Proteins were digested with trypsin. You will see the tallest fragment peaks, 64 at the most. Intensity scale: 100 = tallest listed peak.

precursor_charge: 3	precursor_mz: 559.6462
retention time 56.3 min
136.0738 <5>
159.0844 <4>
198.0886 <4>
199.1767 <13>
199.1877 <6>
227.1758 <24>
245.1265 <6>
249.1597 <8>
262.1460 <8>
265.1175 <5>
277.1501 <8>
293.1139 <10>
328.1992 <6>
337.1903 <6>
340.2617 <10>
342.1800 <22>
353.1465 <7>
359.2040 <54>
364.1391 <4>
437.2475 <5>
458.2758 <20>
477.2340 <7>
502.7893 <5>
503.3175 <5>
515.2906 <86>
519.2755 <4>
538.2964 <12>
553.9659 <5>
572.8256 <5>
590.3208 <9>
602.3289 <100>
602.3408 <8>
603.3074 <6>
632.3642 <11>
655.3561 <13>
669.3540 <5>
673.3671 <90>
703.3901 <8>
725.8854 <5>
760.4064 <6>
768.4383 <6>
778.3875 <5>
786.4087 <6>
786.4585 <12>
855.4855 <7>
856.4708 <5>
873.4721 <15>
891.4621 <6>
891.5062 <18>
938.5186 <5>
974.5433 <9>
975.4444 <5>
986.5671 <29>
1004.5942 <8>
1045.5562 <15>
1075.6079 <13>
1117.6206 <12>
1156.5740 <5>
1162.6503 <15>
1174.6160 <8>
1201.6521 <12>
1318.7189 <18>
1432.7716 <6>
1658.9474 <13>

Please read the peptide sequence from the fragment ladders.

A neutral mass of 1675.917 Da follows from the precursor at m/z 559.6462 with charge 3+.

y ladder as read from the C-terminus, with water plus a proton (19.018) as the base:
y2 262.1460: +243.1282 = maybe D + K, or R + S; order not shown
y3 359.2040: +97.0580 = P
y4 458.2758: +99.0718 = V
y5 515.2906: +57.0148 = G
y6 602.3289: +87.0383 = S
y7 673.3671: +71.0382 = A
y8 786.4585: +113.0914 = L/I
y10 974.5433: +188.0848 = maybe S + T; order not shown
y12 1174.6160: +200.0727 = maybe A + E; order not shown
MH+ - last y ion: 502.31 = an open gap

Beginning at a proton (1.007), read the b ions from the N-terminus:
b2 227.1758: +226.1685 = a mass that would fit L/I + L/I
b3 340.2617: +113.0859 = L/I
b4 503.3175: +163.0558 = Y
b5 632.3642: +129.0467 = E
b6 703.3901: +71.0259 = A
b ion 1075.6079: +372.2178 = an open gap
b ion 1162.6503: +87.0424 = S

From these steps alone: <226.1685>LYEA<188.0848>LASGVP<243.1282>. Read L as L or I.

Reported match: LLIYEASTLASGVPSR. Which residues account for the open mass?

- LL: calculated 226.168, observed 226.1685
- ST: calculated 188.080, observed 188.0848
- SR: calculated 243.133, observed 243.1282
Total: 1675.914 Da calculated, 1675.917 Da from the precursor.

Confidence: near certain
Fragment annotation: 262.1460: y2 +SR, 359.2040: y3 +P, 458.2758: y4 +V, 515.2906: y5 +G, 602.3289: y6 +S, 673.3671: y7 +A, 337.1903: y7^2, 786.4585: y8 +L, 974.5433: y10 +ST, 1045.5562: y11 +A, 1174.6160: y12 +E, 725.8854: y14^2 +IY, 227.1758: b2 +LL, 340.2617: b3 +I, 503.3175: b4 +Y, 632.3642: b5 +E, 703.3901: b6 +A, 1075.6079: b10, 1162.6503: b11 +S, 1318.7189: b13 +GV, 245.1265: y2-NH3, 342.1800: y3-NH3, 655.3561: y7-H2O, 768.4383: y8-H2O, 1156.5740: y12-H2O, 1432.7716: y14-H2O, 873.4721: b8-H2O, 986.5671: b9-H2O, 1201.6521: b12-H2O, 199.1767: a2, 553.9659: parent-NH3^3, 265.1175: int YE-CO, 293.1139: int YE, 477.2340: int IYEA, 136.0738: immonium Y